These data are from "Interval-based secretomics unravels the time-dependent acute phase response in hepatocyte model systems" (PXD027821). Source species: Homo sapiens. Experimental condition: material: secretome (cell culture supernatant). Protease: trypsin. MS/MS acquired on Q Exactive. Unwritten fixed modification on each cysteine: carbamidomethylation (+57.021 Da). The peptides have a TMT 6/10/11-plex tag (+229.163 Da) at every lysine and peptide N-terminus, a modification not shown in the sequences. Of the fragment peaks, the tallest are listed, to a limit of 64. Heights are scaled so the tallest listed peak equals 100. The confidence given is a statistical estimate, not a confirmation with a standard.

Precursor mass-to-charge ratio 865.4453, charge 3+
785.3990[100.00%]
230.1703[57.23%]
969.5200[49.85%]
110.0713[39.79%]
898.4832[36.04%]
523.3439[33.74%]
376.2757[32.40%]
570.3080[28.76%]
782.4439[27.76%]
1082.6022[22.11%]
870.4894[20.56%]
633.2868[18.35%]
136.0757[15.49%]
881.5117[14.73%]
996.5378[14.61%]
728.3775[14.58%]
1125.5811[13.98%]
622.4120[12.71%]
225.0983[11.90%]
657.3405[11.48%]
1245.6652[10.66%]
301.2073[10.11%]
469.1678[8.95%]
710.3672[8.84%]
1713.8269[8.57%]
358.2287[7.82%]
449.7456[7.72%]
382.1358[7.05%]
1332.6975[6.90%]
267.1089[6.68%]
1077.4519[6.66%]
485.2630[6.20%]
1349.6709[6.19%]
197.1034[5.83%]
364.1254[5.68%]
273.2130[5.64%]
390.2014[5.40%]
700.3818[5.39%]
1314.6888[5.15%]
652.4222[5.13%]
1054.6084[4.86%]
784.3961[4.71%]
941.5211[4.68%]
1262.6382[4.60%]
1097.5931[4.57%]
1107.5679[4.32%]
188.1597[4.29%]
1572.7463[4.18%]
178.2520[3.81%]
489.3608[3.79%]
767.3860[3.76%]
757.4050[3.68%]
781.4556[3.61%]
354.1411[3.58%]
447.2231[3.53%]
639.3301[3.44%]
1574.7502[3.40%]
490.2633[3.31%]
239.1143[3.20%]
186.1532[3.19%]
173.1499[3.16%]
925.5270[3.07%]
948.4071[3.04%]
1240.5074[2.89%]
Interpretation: AGPDSAGIALYSHEDVCVFK (0.99)
Formula: C110[13C]8H182N26[15N]2O35S | Monoisotopic mass: 2593.3252 Da | Mass error: -4.3 ppm | Matched intensity: 88% | Bonds covered: 18 of 19 | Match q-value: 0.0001 | Protein match: Histone-arginine methyltransferase CARM1 (CARM1, Q86X55) | Residues: 62-81 | Order taken from the database: P3-D4
Annotation:
785.3990[100.00%] <b7>
230.1703[57.23%] <intact tag>
969.5200[49.85%] <b9>
110.0713[39.79%] <imm(H)>
898.4832[36.04%] <b8>
523.3439[33.74%] <y2>
376.2757[32.40%] <y1>
570.3080[28.76%] <b4>
782.4439[27.76%] <y4>
1082.6022[22.11%] <b10>
870.4894[20.56%] <a8>
633.2868[18.35%] <?>
136.0757[15.49%] <imm(Y)>
881.5117[14.73%] <y5>
996.5378[14.61%] <y6>
728.3775[14.58%] <b6>
1125.5811[13.98%] <y7>
622.4120[12.71%] <y3>
225.0983[11.90%] <int(SH)>
657.3405[11.48%] <b5>
1245.6652[10.66%] <b11>
301.2073[10.11%] <b1>
469.1678[8.95%] <int(SHED)>
710.3672[8.84%] <b6-H2O>
1713.8269[8.57%] <b15>
358.2287[7.82%] <b2>
449.7456[7.72%] <?>
382.1358[7.05%] <int(HED)>
1332.6975[6.90%] <b12>
267.1089[6.68%] <int(HE)>
1077.4519[6.66%] <?>
485.2630[6.20%] <?>
1349.6709[6.19%] <y9>
197.1034[5.83%] <int(SH-CO)>
364.1254[5.68%] <int(HED-H2O)>
273.2130[5.64%] <a1>
390.2014[5.40%] <?>
700.3818[5.39%] <a6>
1314.6888[5.15%] <b12-H2O>
652.4222[5.13%] <?>
1054.6084[4.86%] <a10>
784.3961[4.71%] <?>
941.5211[4.68%] <a9>
1262.6382[4.60%] <y8>
1097.5931[4.57%] <?>
1107.5679[4.32%] <y7-H2O>
188.1597[4.29%] <?>
1572.7463[4.18%] <?>
178.2520[3.81%] <?>
489.3608[3.79%] <?>
767.3860[3.76%] <b7-H2O>
757.4050[3.68%] <a7>
781.4556[3.61%] <?>
354.1411[3.58%] <int(SHE)>
447.2231[3.53%] <?>
639.3301[3.44%] <b5-H2O>
1574.7502[3.40%] <?>
490.2633[3.31%] <y6-NH3 2+>
239.1143[3.20%] <int(HE-CO)>
186.1532[3.19%] <?>
173.1499[3.16%] <?>
925.5270[3.07%] <?>
948.4071[3.04%] <?>
1240.5074[2.89%] <?>